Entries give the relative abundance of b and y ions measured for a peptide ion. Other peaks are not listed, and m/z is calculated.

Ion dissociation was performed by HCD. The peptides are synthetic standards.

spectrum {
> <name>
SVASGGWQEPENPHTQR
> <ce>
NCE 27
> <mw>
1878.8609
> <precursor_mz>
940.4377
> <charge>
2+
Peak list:
x:175.119 | intensity:19 | id:y1
x:303.178 | intensity:13 | id:y2
x:404.225 | intensity:11 | id:y3
x:638.337 | intensity:47 | id:y5
x:752.380 | intensity:14 | id:y6
x:768.353 | intensity:13 | id:y13^2
x:811.869 | intensity:31 | id:y14^2
x:847.388 | intensity:30 | id:y15^2
x:902.400 | intensity:18 | id:b9
x:978.475 | intensity:100 | id:y8
x:1107.518 | intensity:38 | id:y9
x:1235.576 | intensity:22 | id:y10
}

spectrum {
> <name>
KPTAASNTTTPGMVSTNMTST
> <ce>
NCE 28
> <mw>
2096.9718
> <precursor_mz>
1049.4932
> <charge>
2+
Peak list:
x:104.052 | intensity:3 | id:imm M
x:120.066 | intensity:1 | id:y1
x:207.098 | intensity:7 | id:y2
x:226.155 | intensity:8 | id:b2
x:308.145 | intensity:5 | id:y3
x:327.203 | intensity:3 | id:b3
x:398.240 | intensity:6 | id:b4
x:439.186 | intensity:5 | id:y4
x:469.277 | intensity:9 | id:b5
x:553.229 | intensity:3 | id:y5
x:556.309 | intensity:6 | id:b6
x:564.288 | intensity:3 | id:b12^2
x:629.808 | intensity:10 | id:b13^2
x:654.276 | intensity:3 | id:y6
x:670.352 | intensity:11 | id:b7
x:679.343 | intensity:14 | id:b14^2
x:722.859 | intensity:6 | id:b15^2
x:741.308 | intensity:5 | id:y7
x:771.400 | intensity:11 | id:b8
x:773.383 | intensity:2 | id:b16^2
x:830.404 | intensity:8 | id:b17^2
x:840.377 | intensity:3 | id:y8
x:872.447 | intensity:22 | id:b9
x:895.924 | intensity:19 | id:b18^2
x:946.448 | intensity:5 | id:b19^2
x:973.495 | intensity:100 | id:b10
x:1125.491 | intensity:36 | id:y11
x:1127.569 | intensity:9 | id:b12
x:1226.539 | intensity:4 | id:y12
x:1258.610 | intensity:30 | id:b13
x:1357.678 | intensity:47 | id:b14
x:1444.710 | intensity:12 | id:b15
x:1545.758 | intensity:9 | id:b16
x:1659.801 | intensity:6 | id:b17
x:1790.841 | intensity:3 | id:b18
}

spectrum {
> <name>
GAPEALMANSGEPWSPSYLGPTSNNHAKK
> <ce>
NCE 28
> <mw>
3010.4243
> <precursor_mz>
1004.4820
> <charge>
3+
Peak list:
x:129.066 | intensity:12 | id:b2
x:147.113 | intensity:22 | id:y1
x:226.119 | intensity:19 | id:b3
x:275.208 | intensity:15 | id:y2
x:346.245 | intensity:16 | id:y3
x:355.161 | intensity:24 | id:b4
x:426.198 | intensity:45 | id:b5
x:498.765 | intensity:20 | id:y9^2
x:527.275 | intensity:31 | id:y10^2
x:539.282 | intensity:50 | id:b6
x:583.817 | intensity:12 | id:y11^2
x:665.349 | intensity:13 | id:y12^2
x:670.323 | intensity:17 | id:b7
x:711.390 | intensity:13 | id:y6
x:757.392 | intensity:34 | id:y14^2
x:800.908 | intensity:23 | id:y15^2
x:855.403 | intensity:13 | id:b9
x:942.474 | intensity:83 | id:y17^2
x:996.522 | intensity:85 | id:y9
x:1035.506 | intensity:17 | id:y19^2
x:1053.544 | intensity:100 | id:y10
x:1079.022 | intensity:15 | id:y20^2
x:1136.043 | intensity:15 | id:y21^2
x:1166.628 | intensity:26 | id:y11
x:1171.562 | intensity:27 | id:y22^2
x:1237.082 | intensity:20 | id:y23^2
x:1293.624 | intensity:18 | id:y24^2
x:1329.691 | intensity:26 | id:y12
x:1393.664 | intensity:14 | id:y26^2
x:1513.776 | intensity:51 | id:y14
x:1600.808 | intensity:17 | id:y15
}

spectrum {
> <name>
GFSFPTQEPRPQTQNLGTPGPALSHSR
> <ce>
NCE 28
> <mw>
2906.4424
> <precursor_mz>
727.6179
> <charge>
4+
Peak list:
x:175.119 | intensity:1 | id:y1
x:205.097 | intensity:1 | id:b2
x:243.625 | intensity:1 | id:y4^2
x:262.151 | intensity:2 | id:y2
x:292.129 | intensity:2 | id:b3
x:300.167 | intensity:1 | id:y5^2
x:384.212 | intensity:18 | id:y7^2
x:399.210 | intensity:3 | id:y3
x:412.722 | intensity:4 | id:y8^2
x:439.198 | intensity:1 | id:b4
x:461.249 | intensity:100 | id:y9^2
x:486.242 | intensity:9 | id:y4
x:511.773 | intensity:7 | id:y10^2
x:596.825 | intensity:1 | id:y12^2
x:599.326 | intensity:6 | id:y5
x:622.807 | intensity:1 | id:b11^2
x:670.363 | intensity:3 | id:y6
x:672.024 | intensity:7 | id:y19^3
x:715.038 | intensity:1 | id:y20^3
x:717.876 | intensity:2 | id:y14^2
x:757.724 | intensity:2 | id:y21^3
x:767.416 | intensity:12 | id:y7
x:791.407 | intensity:3 | id:y22^3
x:801.389 | intensity:5 | id:b14^2
x:824.437 | intensity:9 | id:y8
x:858.410 | intensity:6 | id:b15^2
x:894.399 | intensity:3 | id:b8
x:914.952 | intensity:2 | id:b16^2
x:921.490 | intensity:46 | id:y9
x:943.463 | intensity:2 | id:b17^2
x:993.987 | intensity:4 | id:b18^2
x:1007.532 | intensity:5 | id:y19^2
x:1022.538 | intensity:2 | id:y10
x:1072.054 | intensity:2 | id:y20^2
x:1079.559 | intensity:7 | id:y11
x:1136.083 | intensity:1 | id:y21^2
}

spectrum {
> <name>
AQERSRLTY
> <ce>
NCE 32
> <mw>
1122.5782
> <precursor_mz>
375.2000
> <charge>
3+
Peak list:
x:182.081 | intensity:48 | id:y1
x:200.103 | intensity:8 | id:b2
x:283.129 | intensity:19 | id:y2
x:364.694 | intensity:21 | id:b6^2
x:396.213 | intensity:4 | id:y3
x:398.227 | intensity:23 | id:y6^2
x:421.236 | intensity:3 | id:b7^2
x:462.749 | intensity:77 | id:y7^2
x:471.759 | intensity:3 | id:b8^2
x:526.778 | intensity:100 | id:y8^2
x:552.314 | intensity:5 | id:y4
x:639.346 | intensity:18 | id:y5
}